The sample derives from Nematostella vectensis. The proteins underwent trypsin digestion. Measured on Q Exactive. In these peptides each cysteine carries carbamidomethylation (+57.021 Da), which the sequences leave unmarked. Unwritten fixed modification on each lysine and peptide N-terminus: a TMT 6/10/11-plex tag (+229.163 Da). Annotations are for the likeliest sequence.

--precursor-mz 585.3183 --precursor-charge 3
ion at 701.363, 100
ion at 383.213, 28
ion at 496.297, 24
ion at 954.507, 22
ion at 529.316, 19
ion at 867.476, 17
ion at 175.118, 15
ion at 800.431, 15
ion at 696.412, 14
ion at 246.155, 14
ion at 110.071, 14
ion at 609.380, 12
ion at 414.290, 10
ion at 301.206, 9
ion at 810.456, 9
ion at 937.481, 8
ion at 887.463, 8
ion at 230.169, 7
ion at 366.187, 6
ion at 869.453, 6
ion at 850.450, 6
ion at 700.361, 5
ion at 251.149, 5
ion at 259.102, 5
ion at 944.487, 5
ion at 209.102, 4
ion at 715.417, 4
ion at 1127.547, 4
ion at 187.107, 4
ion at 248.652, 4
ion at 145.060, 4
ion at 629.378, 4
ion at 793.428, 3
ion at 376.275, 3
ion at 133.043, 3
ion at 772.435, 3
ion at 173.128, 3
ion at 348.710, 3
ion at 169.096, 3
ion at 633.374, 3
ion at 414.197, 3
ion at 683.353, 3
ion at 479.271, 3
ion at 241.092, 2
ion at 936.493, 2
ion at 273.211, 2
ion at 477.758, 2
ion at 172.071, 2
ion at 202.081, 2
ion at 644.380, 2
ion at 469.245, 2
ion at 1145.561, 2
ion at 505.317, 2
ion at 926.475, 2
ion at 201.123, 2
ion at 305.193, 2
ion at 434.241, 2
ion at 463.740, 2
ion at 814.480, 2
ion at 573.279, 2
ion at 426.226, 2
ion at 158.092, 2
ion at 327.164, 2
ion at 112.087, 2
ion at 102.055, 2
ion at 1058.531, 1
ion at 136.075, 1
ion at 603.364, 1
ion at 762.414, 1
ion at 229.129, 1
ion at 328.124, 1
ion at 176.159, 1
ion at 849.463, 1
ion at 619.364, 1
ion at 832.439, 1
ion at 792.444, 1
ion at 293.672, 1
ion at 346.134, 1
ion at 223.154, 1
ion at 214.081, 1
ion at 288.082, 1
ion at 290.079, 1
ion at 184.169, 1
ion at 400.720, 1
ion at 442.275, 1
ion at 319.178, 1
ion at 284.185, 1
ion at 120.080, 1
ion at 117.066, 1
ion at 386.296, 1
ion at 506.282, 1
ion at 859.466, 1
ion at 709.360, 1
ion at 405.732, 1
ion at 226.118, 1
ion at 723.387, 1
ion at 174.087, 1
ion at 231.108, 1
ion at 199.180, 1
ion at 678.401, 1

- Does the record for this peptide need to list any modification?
  None to report.

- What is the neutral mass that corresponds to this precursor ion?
  Taking the proton mass 1.00728 off the m/z and then multiplying by 3 gives 1752.933 Da.

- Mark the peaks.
  175.118	y1 +R
246.155	y2 +A
383.213	y3 +H
496.297	y4 +L
248.652	y4(2+)
609.380	y5 +L
305.193	y5(2+)
696.412	y6 +S
348.710	y6(2+)
810.456	y7 +N
405.732	y7(2+)
867.476	y8 +G
434.241	y8(2+)
954.507	y9 +S
477.758	y9(2+)
301.206	b1 +A
414.290	b2 +L
529.316	b3 +D
701.363	b5 +GD
800.431	b6 +V
887.463	b7 +S
944.487	b8 +G
1058.531	b9 +N
1145.561	b10 +S
158.092	y1-NH3
229.129	y2-NH3
366.187	y3-NH3
479.271	y4-NH3
678.401	y6-H2O
792.444	y7-H2O
793.428	y7-NH3
849.463	y8-H2O
850.450	y8-NH3
936.493	y9-H2O
937.481	y9-NH3
469.245	y9-NH3(2+)
683.353	b5-H2O
869.453	b7-H2O
926.475	b8-H2O
1127.547	b10-H2O
273.211	a1
386.296	a2
772.435	a6
859.466	a7
117.066	internal-SG-CO
145.060	internal-SG
169.096	internal-VS-H2O
172.071	internal-GN
173.128	internal-SL-CO
174.087	internal-NS-CO
187.107	internal-VS
201.123	internal-SL
202.081	internal-NS
209.102	internal-HA
223.154	internal-LH-CO
241.092	internal-SGN-H2O
251.149	internal-LH
259.102	internal-SGN
288.082	internal-DGD
346.134	internal-SGNS
110.071	immonium H
112.087	immonium R-NH3
230.169	whole tag

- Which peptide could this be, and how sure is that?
  ALDGDVSGNSLLHAR [99%]

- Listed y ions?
  y1, y2, y3, y4, y5, y6, y7, y8 and y9.

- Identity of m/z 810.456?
  The ion y7 gives the peak at m/z 810.456; it corresponds to the last 7 residues (NSLLHAR), charge 1+.

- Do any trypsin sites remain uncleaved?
  No.

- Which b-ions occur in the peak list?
  b1, b2, b3, b5, b6, b7, b8, b9 and b10.